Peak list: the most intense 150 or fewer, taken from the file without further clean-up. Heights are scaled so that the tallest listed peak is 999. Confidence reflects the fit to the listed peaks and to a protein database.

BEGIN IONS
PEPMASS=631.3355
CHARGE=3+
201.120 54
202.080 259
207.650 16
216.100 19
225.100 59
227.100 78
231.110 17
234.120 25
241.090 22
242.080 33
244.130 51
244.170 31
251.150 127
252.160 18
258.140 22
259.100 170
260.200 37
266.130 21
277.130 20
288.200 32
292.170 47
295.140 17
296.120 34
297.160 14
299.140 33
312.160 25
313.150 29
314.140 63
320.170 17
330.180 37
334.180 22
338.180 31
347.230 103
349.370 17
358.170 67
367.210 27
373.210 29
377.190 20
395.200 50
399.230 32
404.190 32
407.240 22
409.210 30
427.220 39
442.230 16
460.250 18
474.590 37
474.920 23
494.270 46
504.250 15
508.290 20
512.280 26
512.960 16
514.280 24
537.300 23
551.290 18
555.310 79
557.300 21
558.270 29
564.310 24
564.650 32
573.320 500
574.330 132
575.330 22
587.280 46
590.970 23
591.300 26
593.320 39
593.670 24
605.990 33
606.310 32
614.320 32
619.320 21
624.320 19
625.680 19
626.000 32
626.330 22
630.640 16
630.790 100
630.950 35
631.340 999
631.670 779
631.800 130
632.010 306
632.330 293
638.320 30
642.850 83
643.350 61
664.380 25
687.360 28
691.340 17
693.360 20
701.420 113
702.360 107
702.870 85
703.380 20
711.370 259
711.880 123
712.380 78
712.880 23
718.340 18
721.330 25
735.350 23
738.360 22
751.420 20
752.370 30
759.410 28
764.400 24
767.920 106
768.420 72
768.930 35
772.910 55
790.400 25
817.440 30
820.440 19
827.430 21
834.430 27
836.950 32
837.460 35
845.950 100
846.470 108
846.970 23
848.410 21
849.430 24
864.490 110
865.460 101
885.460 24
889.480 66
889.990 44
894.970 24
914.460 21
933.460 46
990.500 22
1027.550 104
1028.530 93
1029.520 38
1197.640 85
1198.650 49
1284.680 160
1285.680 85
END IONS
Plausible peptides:
1) NSGVIHSGIYYKPESLK	confident
Modified residues: none
Chemical formula: C86H134N22O26
Calculated mass: 1890.9840 Da
Backbone bonds with an ion: 14 of 16
Organism: Rattus norvegicus
Measured neutral mass: 1890.985 Da
Residues the ladder does not order: P13-E14, L16-K17
What each peak is: y2 260.20, y3 347.23, y5 573.32, y6 701.42, y7 864.49, y8 1027.55, y8^2 514.28, y10 1197.64, y11 1284.68, y11^2 642.85, y12^2 711.37, y13^2 767.92, y14^2 817.44, y15^2 845.95, y15^3 564.31, y16^2 889.48, y16^3 593.32, b2 202.08, b3 259.10, b4 358.17, b8 752.37, b9 865.46, b10 1028.53, y5-H2O 555.31, y7-H2O 846.47, y12-H2O^2 702.36, y13-NH3^2 759.41, y15-H2O^2 836.95, b3-H2O 241.09, b3-NH3 242.08, b8-NH3 735.35, b9-NH3 848.41, b11-H2O^2 587.28, a3 231.11, a4 330.18, a9 837.46, precursor^3 631.34, int(HS) 225.10, int(SGV) 244.13, int(IH) 251.15, int(IHS-H2O) 320.17, int(IHS) 338.18, int(GVIH) 407.24, int(PESL) 427.22, int(KPES) 442.23, precursor^3+i 631.67, precursor^3+2i 632.01, y11^2+i 643.35, y13^2+i 768.42, y10+i 1198.65, y11+i 1285.68

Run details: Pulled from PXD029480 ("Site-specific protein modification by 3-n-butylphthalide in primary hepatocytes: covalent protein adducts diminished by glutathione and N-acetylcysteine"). The material is from Rattus norvegicus. Proteins were digested with trypsin. Tandem mass spectra were obtained on Q Exactive HF-X.